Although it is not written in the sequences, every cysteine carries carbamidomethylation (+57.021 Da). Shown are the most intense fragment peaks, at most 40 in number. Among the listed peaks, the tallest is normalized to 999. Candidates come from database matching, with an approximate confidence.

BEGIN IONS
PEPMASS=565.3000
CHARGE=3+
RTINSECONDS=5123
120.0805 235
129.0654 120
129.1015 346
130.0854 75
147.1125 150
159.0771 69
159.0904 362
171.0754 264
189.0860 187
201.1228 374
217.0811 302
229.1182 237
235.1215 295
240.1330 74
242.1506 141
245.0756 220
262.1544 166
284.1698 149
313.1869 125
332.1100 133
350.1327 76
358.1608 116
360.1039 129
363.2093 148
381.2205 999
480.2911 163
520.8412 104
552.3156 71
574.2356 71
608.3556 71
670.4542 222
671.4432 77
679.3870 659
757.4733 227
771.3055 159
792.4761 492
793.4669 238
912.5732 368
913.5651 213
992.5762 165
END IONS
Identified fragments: 147.1125 (y1), 284.1698 (y2), 381.2205 (y3), 480.2911 (y4), 608.3556 (y5), 679.3870 (y6), 792.4761 (y7), 992.5762 (y9), 217.0811 (b2), 332.1100 (b3), 574.2356 (b5), 129.1015 (y1-H2O), 130.0854 (y1-NH3), 552.3156 (y10-NH3^2+), 771.3055 (b7-H2O), 189.0860 (a2), 201.1228 (SL internal), 242.1506 (LQ internal), 245.0756 (DE internal), 313.1869 (LAQ internal), 358.1608 (DEL internal), 360.1039 (DDE internal)
First choice: TDDELQSLLAQVPHK
Match confidence: good, 90%
Theoretical neutral mass: 1692.8683 Da
Explained intensity: 60%
Backbone bonds with an ion: 11 of 14
Source protein: Chromatin assembly factor 1 subunit A (RLF2, Q12495)
Position in protein: 331-345
Protein's organism: Saccharomyces cerevisiae
Stretches of unproven order: T1-D2, E4-L5, S7-L8

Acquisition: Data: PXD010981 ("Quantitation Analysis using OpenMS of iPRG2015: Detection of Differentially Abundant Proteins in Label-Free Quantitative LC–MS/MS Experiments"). organism=Saccharomyces cerevisiae. Sample details: strain: S288c (ATCC 204508); material: tryptic digest of whole cells with spiked-in protein digests; spike-in mixture: sample 1. Enzymatic digestion was performed using trypsin. The instrument in this experiment was Q Exactive; ions were fragmented by HCD.